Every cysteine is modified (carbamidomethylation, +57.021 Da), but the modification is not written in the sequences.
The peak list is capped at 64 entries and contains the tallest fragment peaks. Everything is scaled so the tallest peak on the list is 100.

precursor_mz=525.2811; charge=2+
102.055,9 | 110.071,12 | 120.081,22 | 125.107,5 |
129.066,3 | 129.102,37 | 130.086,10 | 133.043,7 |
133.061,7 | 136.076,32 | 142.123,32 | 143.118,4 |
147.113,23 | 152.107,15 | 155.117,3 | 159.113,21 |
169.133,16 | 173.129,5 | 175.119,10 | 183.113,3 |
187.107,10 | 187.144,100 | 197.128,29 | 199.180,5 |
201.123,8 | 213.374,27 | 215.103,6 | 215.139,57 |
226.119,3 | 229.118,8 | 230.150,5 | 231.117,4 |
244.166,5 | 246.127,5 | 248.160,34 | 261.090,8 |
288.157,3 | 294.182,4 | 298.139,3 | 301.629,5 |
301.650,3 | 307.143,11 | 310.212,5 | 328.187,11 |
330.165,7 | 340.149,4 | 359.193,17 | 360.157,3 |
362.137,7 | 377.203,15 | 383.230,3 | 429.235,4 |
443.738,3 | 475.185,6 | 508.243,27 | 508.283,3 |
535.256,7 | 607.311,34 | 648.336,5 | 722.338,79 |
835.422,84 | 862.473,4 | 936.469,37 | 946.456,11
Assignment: LTIDVMETK
Assignment confidence: 0.99
Not ruled out: none
Error: +0.2 ppm
Intensity explained: 69%
Backbone bonds with an ion: 8 of 8
Peptide ends: one end was not made by the enzyme
Fragment ions: 102.055: imm E, 129.102: y1-H2O+, 130.086: y1-NH3+, 147.113: y1+, 187.107: internal DV-CO, 187.144: a2+, 197.128: b2-H2O+, 201.123: internal ID-CO, 215.103: internal DV, 215.139: b2+, 229.118: internal ID, 230.150: y2-H2O+, 231.117: internal VM, 248.160: y2+, 261.090: internal ME, 310.212: b3-H2O+, 328.187: internal IDV, 330.165: internal TID, 359.193: y3-H2O+, 360.157: internal VME, 362.137: internal MET, 377.203: y3+, 429.235: internal TIDV, 475.185: internal DVME, 508.243: y4+, 607.311: y5+, 722.338: y6+, 835.422: y7+, 936.469: y8+

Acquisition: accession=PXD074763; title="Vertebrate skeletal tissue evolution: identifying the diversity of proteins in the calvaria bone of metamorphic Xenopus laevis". The sample analysed here came from Xenopus laevis. Experimental condition: material: calvaria bone (frontoparietal); time: stage NF60 (metamorphic tadpole). The digest was prepared with trypsin. Acquisition instrument: Q Exactive HF-X. Fragments with a clear isotope pattern were recalculated as singly charged ions.